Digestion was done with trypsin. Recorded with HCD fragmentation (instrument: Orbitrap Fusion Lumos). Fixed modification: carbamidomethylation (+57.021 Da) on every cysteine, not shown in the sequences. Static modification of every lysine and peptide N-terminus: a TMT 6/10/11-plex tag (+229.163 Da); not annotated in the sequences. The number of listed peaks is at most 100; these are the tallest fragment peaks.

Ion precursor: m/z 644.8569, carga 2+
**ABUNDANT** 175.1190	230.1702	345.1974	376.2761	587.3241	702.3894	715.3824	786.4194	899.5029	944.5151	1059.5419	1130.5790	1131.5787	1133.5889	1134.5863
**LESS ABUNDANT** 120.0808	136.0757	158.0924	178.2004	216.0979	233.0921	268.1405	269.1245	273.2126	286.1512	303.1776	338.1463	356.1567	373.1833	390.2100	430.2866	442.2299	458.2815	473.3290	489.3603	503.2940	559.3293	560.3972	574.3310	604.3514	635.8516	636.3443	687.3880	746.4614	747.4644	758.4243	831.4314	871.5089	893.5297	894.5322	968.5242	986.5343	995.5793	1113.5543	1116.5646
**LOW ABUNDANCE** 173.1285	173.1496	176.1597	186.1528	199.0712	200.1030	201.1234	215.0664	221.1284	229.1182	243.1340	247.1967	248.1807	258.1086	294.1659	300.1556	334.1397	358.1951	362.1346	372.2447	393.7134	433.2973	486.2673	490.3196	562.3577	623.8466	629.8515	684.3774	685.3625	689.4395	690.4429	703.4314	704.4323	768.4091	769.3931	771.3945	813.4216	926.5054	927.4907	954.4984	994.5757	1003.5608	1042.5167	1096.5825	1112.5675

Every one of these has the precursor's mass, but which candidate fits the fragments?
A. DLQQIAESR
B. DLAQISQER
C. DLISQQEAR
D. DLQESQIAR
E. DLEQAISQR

(E)
A count of matched b and y ions gives 5 for A, 5 for B, 5 for C, 7 for D and 15 for E.

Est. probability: 99%
Annotation: 786.4194: b5, 944.5151: y8, 715.3824: b4, 587.3241: b3, 345.1974: b1, 175.1190: y1, 899.5029: b6, 230.1702: whole tag, 702.3894: y6, 458.2815: b2, 831.4314: y7, 758.4243: a5, 373.1833: y3-NH3, 986.5343: b7, 635.8516: prec-H2O^2, 687.3880: a4, 216.0979: int(SQ), 636.3443: prec-NH3^2, 968.5242: b7-H2O, 574.3310: y5, 390.2100: y3, 871.5089: a6, 559.3293: a3, 286.1512: y2-NH3, 503.2940: y4, 430.2866: a2, 303.1776: y2, 158.0924: y1-NH3, 442.2299: int(LEQA), 926.5054: y8-H2O, 258.1086: int(EQ), 768.4091: b5-H2O, 201.1234: int(IS), 813.4216: y7-H2O, 685.3625: y6-NH3, 684.3774: y6-H2O, 769.3931: b5-NH3, 173.1285: int(IS-CO), 200.1030: int(QA), 243.1340: int(LE), 1096.5825: b8-H2O, 486.2673: y4-NH3, 927.4907: y8-NH3